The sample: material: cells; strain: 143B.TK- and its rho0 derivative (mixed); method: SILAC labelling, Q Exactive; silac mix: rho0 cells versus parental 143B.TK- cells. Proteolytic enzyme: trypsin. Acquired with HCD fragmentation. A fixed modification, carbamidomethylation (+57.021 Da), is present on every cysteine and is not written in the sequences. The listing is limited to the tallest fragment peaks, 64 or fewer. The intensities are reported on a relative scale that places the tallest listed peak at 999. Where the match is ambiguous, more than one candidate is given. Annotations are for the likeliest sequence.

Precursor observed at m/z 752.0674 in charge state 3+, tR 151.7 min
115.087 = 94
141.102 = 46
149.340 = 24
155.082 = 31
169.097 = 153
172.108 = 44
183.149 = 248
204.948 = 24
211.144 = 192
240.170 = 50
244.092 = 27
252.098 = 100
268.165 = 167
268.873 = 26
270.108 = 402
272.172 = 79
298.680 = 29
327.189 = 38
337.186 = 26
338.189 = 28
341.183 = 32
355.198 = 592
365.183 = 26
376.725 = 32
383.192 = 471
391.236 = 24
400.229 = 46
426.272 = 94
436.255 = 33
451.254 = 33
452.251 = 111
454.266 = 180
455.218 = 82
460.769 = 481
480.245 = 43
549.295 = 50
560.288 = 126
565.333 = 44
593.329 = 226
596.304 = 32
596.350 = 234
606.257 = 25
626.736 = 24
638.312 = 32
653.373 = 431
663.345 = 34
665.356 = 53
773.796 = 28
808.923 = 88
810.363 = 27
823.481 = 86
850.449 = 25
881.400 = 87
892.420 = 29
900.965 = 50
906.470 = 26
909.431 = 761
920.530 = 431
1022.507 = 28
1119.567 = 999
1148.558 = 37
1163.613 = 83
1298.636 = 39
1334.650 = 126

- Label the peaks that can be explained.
  272.172 is y2 +PR | 400.229 is y3 +Q | 596.350 is y5 +PV | 298.680 is y5²⁺ | 653.373 is y6 +G | 327.189 is y6²⁺ | 376.725 is y7²⁺ +V | 823.481 is y8 +A | 920.530 is y9 +P | 460.769 is y9²⁺ | 1163.613 is y12 +N[+0.9840]GA | 808.923 is y16²⁺ | 900.965 is y18²⁺ +PS | 341.183 is b4 | 454.266 is b5 +L | 1334.650 is b14 | 452.251 is y9-NH3²⁺ | 169.097 is b2-H2O | 436.255 is b5-H2O | 426.272 is a5 | 244.092 is N[+0.9840]GA internal | 268.165 is PGL internal | 355.198 is SPGL internal | 638.312 is PSPNLE internal

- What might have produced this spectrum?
  * VSPGLPSPNLEN[+0.9840]GAPAVGPVQPR [very high, 98%]

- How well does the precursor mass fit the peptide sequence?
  +2.2 ppm, based on a calculated m/z of 752.0657.